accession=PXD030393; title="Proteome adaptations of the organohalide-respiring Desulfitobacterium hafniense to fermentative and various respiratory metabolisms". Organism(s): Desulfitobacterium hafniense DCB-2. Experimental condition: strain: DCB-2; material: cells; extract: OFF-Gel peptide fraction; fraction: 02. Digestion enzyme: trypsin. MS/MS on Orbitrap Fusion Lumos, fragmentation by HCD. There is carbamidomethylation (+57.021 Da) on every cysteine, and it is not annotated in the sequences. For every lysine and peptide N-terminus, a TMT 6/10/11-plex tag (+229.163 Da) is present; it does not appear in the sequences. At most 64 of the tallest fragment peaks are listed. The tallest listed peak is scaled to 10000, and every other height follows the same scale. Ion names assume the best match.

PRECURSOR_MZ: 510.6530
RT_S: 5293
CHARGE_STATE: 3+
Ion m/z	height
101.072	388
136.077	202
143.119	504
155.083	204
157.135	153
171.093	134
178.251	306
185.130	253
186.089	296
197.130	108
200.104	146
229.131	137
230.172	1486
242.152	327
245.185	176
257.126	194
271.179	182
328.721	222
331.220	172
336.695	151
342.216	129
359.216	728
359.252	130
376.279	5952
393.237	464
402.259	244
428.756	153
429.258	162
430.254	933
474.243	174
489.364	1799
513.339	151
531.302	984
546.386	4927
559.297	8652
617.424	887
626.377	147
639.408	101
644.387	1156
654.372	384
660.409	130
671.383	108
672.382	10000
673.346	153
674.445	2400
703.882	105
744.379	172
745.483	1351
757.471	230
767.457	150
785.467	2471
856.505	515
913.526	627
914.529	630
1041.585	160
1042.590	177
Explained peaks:
  376.279 y1
  489.364 y2
  245.185 y2^2
  546.386 y3
  617.424 y4
  674.445 y5
  745.483 y6
  359.216 b1
  430.254 b2
  559.297 b3
  672.382 b4
  785.467 b5
  856.505 b6
  913.526 b7
  1041.585 b9
  359.252 y1-17
  654.372 b4-18
  767.457 b5-18
  331.220 a1
  402.259 a2
  531.302 a3
  644.387 a4
  757.471 a5
  157.135 int(IA-28)
  185.130 int(IA)
  186.089 int(GAG)
  200.104 int(AGA)
  242.152 int(IAG)
  257.126 int(AGAG)
  230.172 intact tag
  914.529 b7 M+1
  1042.590 b9 M+1
Peptide: EAEIIAGAGLK
Confidence in the match: 0.99
PTMs: only the fixed ones | Elemental formula: C63[13C]8H122N14[15N]2O20 | Explained intensity: 91% | Cleavages seen: 10 of 10 | Protein match: Protein translocase subunit SecA (secA, Q24MT3) | Taxon: Desulfitobacterium hafniense | Observed mass: 1528.937 Da | Residues the ladder does not order: none